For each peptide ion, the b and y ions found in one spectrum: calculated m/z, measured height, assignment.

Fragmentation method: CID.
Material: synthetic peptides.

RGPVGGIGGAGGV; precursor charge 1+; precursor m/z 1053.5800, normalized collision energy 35
mz = 897.479, I = 10000, id = y12
mz = 936.501, I = 6279, id = b12
mz = 840.457, I = 6240, id = y11
mz = 879.480, I = 3755, id = b11
mz = 822.458, I = 2849, id = b10
mz = 694.399, I = 2152, id = b8
mz = 751.421, I = 2147, id = b9
mz = 644.336, I = 1985, id = y9
mz = 467.272, I = 1503, id = b5
mz = 637.378, I = 1119, id = b7
mz = 524.294, I = 1083, id = b6
mz = 417.209, I = 819, id = y6
mz = 587.315, I = 775, id = y8
mz = 410.251, I = 718, id = b4
mz = 530.293, I = 657, id = y7
mz = 311.183, I = 528, id = b3
mz = 743.405, I = 312, id = y10
mz = 360.188, I = 124, id = y5
mz = 303.166, I = 74, id = y4

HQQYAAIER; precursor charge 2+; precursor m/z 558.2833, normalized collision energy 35
mz = 850.442, I = 10000, id = y7
mz = 722.383, I = 3860, id = y6
mz = 978.500, I = 3528, id = y8
mz = 266.125, I = 2479, id = b2
mz = 488.283, I = 1627, id = y4
mz = 489.754, I = 1226, id = y8++
mz = 417.246, I = 1187, id = y3
mz = 941.448, I = 862, id = b8
mz = 304.162, I = 801, id = y2
mz = 812.405, I = 602, id = b7
mz = 175.119, I = 502, id = y1
mz = 628.284, I = 421, id = b5
mz = 394.183, I = 416, id = b3
mz = 699.321, I = 395, id = b6
mz = 361.695, I = 185, id = y6++
mz = 471.227, I = 63, id = b8++
mz = 350.164, I = 31, id = b6++
mz = 406.706, I = 30, id = b7++
mz = 314.646, I = 23, id = b5++
mz = 425.725, I = 7, id = y7++
mz = 280.164, I = 6, id = y5++
mz = 279.127, I = 4, id = b4++

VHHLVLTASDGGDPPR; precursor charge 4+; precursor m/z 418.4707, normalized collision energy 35
mz = 369.224, I = 10000, id = y3
mz = 434.886, I = 5952, id = b13+++
mz = 396.544, I = 4724, id = b12+++
mz = 436.199, I = 3533, id = y9++
mz = 436.261, I = 3533, id = b8++
mz = 185.116, I = 2891, id = y3++
mz = 651.826, I = 2705, id = b13++
mz = 594.312, I = 2441, id = b12++
mz = 479.777, I = 2179, id = b9++
mz = 565.801, I = 2007, id = b11++
mz = 537.291, I = 1899, id = b10++
mz = 400.680, I = 1235, id = y8++
mz = 400.742, I = 1235, id = b7++
mz = 484.251, I = 1219, id = y4
mz = 242.629, I = 975, id = y4++
mz = 377.537, I = 958, id = b11+++
mz = 299.651, I = 650, id = y6++
mz = 272.172, I = 628, id = y2
mz = 586.346, I = 551, id = b5
mz = 244.142, I = 349, id = b4++
mz = 271.140, I = 280, id = y5++
mz = 598.294, I = 268, id = y6
mz = 541.273, I = 258, id = y5
mz = 350.219, I = 224, id = b6++
mz = 467.237, I = 172, id = b14+++
mz = 293.677, I = 170, id = b5++
mz = 358.529, I = 156, id = b10+++
mz = 699.430, I = 149, id = b6
mz = 374.194, I = 147, id = b3
mz = 487.278, I = 146, id = b4
mz = 175.119, I = 108, id = y1
mz = 357.164, I = 96, id = y7++
mz = 543.265, I = 91, id = y11++
mz = 700.352, I = 83, id = b14++
mz = 478.916, I = 71, id = y14+++
mz = 320.187, I = 63, id = b9+++
mz = 233.815, I = 55, id = b6+++
mz = 499.588, I = 48, id = b15+++
mz = 649.341, I = 32, id = y13++
mz = 800.353, I = 31, id = y8
mz = 800.478, I = 31, id = b7
mz = 871.390, I = 29, id = y9
mz = 871.515, I = 29, id = b8
mz = 267.497, I = 21, id = b7+++
mz = 786.400, I = 11, id = y15++
mz = 163.097, I = 10, id = b4+++
mz = 713.321, I = 9, id = y7
mz = 237.135, I = 9, id = b2

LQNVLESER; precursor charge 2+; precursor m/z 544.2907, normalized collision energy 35
mz = 846.432, I = 10000, id = y7
mz = 633.320, I = 7534, id = y5
mz = 242.150, I = 3184, id = b2
mz = 455.261, I = 2856, id = b4
mz = 520.236, I = 2502, id = y4
mz = 391.194, I = 2026, id = y3
mz = 732.389, I = 1808, id = y6
mz = 356.193, I = 1161, id = b3
mz = 487.749, I = 936, id = y8++
mz = 568.345, I = 802, id = b5
mz = 697.388, I = 660, id = b6
mz = 304.162, I = 269, id = y2
mz = 175.119, I = 163, id = y1
mz = 913.463, I = 157, id = b8
mz = 784.420, I = 116, id = b7
mz = 974.490, I = 98, id = y8
mz = 423.719, I = 69, id = y7++
mz = 260.622, I = 18, id = y4++
mz = 366.698, I = 9, id = y6++
mz = 317.164, I = 5, id = y5++

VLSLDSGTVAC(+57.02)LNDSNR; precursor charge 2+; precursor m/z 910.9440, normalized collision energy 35
mz = 949.416, I = 10000, id = y8
mz = 878.378, I = 6206, id = y7
mz = 605.264, I = 2568, id = y5
mz = 1048.484, I = 2549, id = y9
mz = 718.348, I = 2172, id = y6
mz = 1293.585, I = 1949, id = y12
mz = 872.472, I = 1859, id = b9
mz = 804.868, I = 1831, id = y15++
mz = 1206.553, I = 1813, id = y11
mz = 1408.612, I = 1279, id = y13
mz = 1149.532, I = 1154, id = y10
mz = 491.221, I = 1091, id = y4
mz = 943.509, I = 862, id = b10
mz = 861.410, I = 812, id = y16++
mz = 761.352, I = 728, id = y14++
mz = 376.194, I = 691, id = y3
mz = 773.404, I = 666, id = b8
mz = 528.303, I = 635, id = b5
mz = 1103.540, I = 535, id = b11
mz = 1216.624, I = 534, id = b12
mz = 1330.667, I = 480, id = b13
mz = 1445.694, I = 404, id = b14
mz = 672.356, I = 372, id = b7
mz = 615.335, I = 297, id = b6
mz = 1608.728, I = 288, id = y15
mz = 704.810, I = 207, id = y13++
mz = 300.192, I = 206, id = b3
mz = 1646.769, I = 167, id = b16
mz = 289.162, I = 162, id = y2
mz = 1521.696, I = 136, id = y14
mz = 647.296, I = 135, id = y12++
mz = 1532.726, I = 110, id = b15
mz = 475.211, I = 63, id = y8++
mz = 413.276, I = 60, id = b4
mz = 603.780, I = 34, id = y11++
mz = 575.269, I = 21, id = y10++

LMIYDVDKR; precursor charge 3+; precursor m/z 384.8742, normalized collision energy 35
mz = 454.745, I = 10000, id = y7++
mz = 520.266, I = 1639, id = y8++
mz = 521.279, I = 1224, id = b4
mz = 245.132, I = 1024, id = b2
mz = 398.203, I = 738, id = y6++
mz = 303.214, I = 455, id = y2
mz = 259.158, I = 224, id = y4++
mz = 175.119, I = 147, id = y1
mz = 632.336, I = 133, id = y5
mz = 358.216, I = 65, id = b3
mz = 636.306, I = 49, id = b5
mz = 316.672, I = 41, id = y5++
mz = 795.400, I = 41, id = y6
mz = 418.241, I = 40, id = y3
mz = 517.309, I = 35, id = y4
mz = 152.111, I = 24, id = y2++
mz = 850.401, I = 12, id = b7
mz = 209.624, I = 7, id = y3++
mz = 489.752, I = 7, id = b8++
mz = 735.375, I = 3, id = b6
mz = 908.484, I = 1, id = y7
mz = 978.496, I = 1, id = b8

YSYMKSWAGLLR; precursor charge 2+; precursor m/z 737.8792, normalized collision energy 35
mz = 802.457, I = 10000, id = y7
mz = 930.552, I = 4729, id = y8
mz = 612.832, I = 3167, id = y10++
mz = 715.425, I = 3064, id = y6
mz = 1061.592, I = 2146, id = y9
mz = 656.348, I = 1755, id = y11++
mz = 529.346, I = 1599, id = y5
mz = 414.166, I = 1523, id = b3
mz = 458.309, I = 1266, id = y4
mz = 760.333, I = 724, id = b6
mz = 465.780, I = 712, id = y8++
mz = 1017.450, I = 612, id = b8
mz = 531.300, I = 604, id = y9++
mz = 673.301, I = 519, id = b5
mz = 545.206, I = 507, id = b4
mz = 1300.639, I = 435, id = b11
mz = 946.413, I = 423, id = b7
mz = 1224.656, I = 421, id = y10
mz = 1187.555, I = 309, id = b10
mz = 288.203, I = 160, id = y2
mz = 251.103, I = 141, id = b2
mz = 401.287, I = 125, id = y3
mz = 1074.471, I = 122, id = b9
mz = 1311.688, I = 72, id = y11
mz = 509.229, I = 21, id = b8++
mz = 358.216, I = 3, id = y6++

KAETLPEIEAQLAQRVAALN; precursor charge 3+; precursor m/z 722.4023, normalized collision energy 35
mz = 960.531, I = 10000, id = b18++
mz = 925.013, I = 6803, id = b17++
mz = 882.493, I = 5819, id = b8
mz = 1017.073, I = 2323, id = b19++
mz = 889.494, I = 1427, id = b16++
mz = 868.489, I = 907, id = y16++
mz = 640.366, I = 625, id = b6
mz = 839.960, I = 558, id = b15++
mz = 317.182, I = 445, id = y3
mz = 919.013, I = 415, id = y17++
mz = 1019.052, I = 389, id = y19++
mz = 643.389, I = 380, id = y6
mz = 698.899, I = 379, id = y13++
mz = 697.880, I = 361, id = b13++
mz = 662.361, I = 310, id = b12++
mz = 642.357, I = 284, id = y12++
mz = 761.909, I = 253, id = b14++
mz = 763.420, I = 226, id = y14++
mz = 246.145, I = 203, id = y2
mz = 605.819, I = 198, id = b11++
mz = 769.409, I = 198, id = b7
mz = 388.219, I = 198, id = y4
mz = 842.484, I = 152, id = y8
mz = 542.317, I = 128, id = y10++
mz = 771.447, I = 120, id = y7
mz = 478.288, I = 111, id = y9++
mz = 487.287, I = 103, id = y5
mz = 430.230, I = 99, id = b4
mz = 543.314, I = 95, id = b5
mz = 1083.627, I = 72, id = y10
mz = 983.534, I = 71, id = y18++
mz = 1082.573, I = 70, id = b10
mz = 1011.536, I = 60, id = b9
mz = 955.568, I = 47, id = y9
mz = 272.160, I = 44, id = b5++
mz = 1210.631, I = 44, id = b11
mz = 385.208, I = 41, id = b7++
mz = 329.182, I = 35, id = b3
mz = 506.271, I = 29, id = b9++
mz = 386.227, I = 22, id = y7++
mz = 322.198, I = 19, id = y6++
mz = 320.687, I = 15, id = b6++
mz = 1323.715, I = 13, id = b12
mz = 1154.664, I = 13, id = y11

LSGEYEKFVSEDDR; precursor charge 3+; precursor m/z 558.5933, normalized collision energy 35
mz = 737.328, I = 10000, id = y12++
mz = 780.844, I = 4990, id = y13++
mz = 621.247, I = 4187, id = y5
mz = 644.296, I = 2434, id = y10++
mz = 527.266, I = 1578, id = b9++
mz = 534.215, I = 748, id = y4
mz = 954.457, I = 704, id = b8
mz = 201.123, I = 700, id = b2
mz = 477.732, I = 545, id = b8++
mz = 290.146, I = 533, id = y2
mz = 692.817, I = 519, id = b12++
mz = 405.173, I = 514, id = y3
mz = 708.818, I = 503, id = y11++
mz = 720.316, I = 466, id = y6
mz = 550.251, I = 445, id = b5
mz = 311.127, I = 425, id = y5++
mz = 387.187, I = 371, id = b4
mz = 679.293, I = 321, id = b6
mz = 1053.525, I = 304, id = b9
mz = 360.662, I = 288, id = y6++
mz = 498.243, I = 274, id = y8++
mz = 750.330, I = 258, id = b13++
mz = 807.388, I = 208, id = b7
mz = 635.304, I = 193, id = b11++
mz = 867.384, I = 151, id = y7
mz = 175.119, I = 123, id = y1
mz = 570.782, I = 112, id = b10++
mz = 434.196, I = 109, id = y7++
mz = 258.145, I = 64, id = b3
mz = 562.765, I = 27, id = y9++
mz = 995.479, I = 19, id = y8
mz = 1140.557, I = 13, id = b10
mz = 267.611, I = 13, id = y4++
mz = 203.090, I = 8, id = y3++
mz = 1269.600, I = 6, id = b11